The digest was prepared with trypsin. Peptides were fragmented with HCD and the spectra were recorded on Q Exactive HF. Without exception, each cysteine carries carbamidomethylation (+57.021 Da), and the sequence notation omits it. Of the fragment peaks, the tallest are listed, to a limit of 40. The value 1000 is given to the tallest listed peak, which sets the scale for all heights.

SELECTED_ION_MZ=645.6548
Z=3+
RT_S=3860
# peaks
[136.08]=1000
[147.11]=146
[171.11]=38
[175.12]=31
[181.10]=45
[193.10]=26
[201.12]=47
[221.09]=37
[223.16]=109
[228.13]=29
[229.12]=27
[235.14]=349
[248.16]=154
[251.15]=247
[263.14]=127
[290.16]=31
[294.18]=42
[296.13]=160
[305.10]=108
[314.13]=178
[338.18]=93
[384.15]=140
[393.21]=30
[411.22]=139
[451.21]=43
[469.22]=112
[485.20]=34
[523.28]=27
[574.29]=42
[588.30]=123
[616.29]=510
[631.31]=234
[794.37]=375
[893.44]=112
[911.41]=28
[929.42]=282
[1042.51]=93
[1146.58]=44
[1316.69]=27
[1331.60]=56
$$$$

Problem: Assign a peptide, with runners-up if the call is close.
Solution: HLSMFPTDLVYGYYTK (0.99)

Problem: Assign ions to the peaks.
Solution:
immonium Y	136.08
y1	147.11
internal YG-CO	193.10
internal LS	201.12
internal YG	221.09
a2	223.16
internal DL	229.12
internal VY-CO	235.14
y2	248.16
b2	251.15
internal VY	263.14
internal PTD-H2O	296.13
internal PTD	314.13
b3	338.18
internal YGY	384.15
y3-H2O	393.21
y3	411.22
b4-H2O	451.21
b4	469.22
y4	574.29
a5	588.30
b5	616.29
y5	631.31
y6	794.37
y7	893.44
b8-H2O	911.41
b8	929.42
b9	1042.51

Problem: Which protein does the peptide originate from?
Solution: Acetyl-CoA hydrolase (SMACR_09176, A0A8S8ZFY2), residues 121 to 136.

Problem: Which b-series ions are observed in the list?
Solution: b2, b3, b4, b5, b8 and b9.

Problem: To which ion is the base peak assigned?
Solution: The m/z 136.08 peak is immonium Y, meaning the immonium ion of tyrosine.

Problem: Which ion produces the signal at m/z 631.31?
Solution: The signal at m/z 631.31 corresponds to y5, namely the last 5 residues (GYYTK), charge 1+.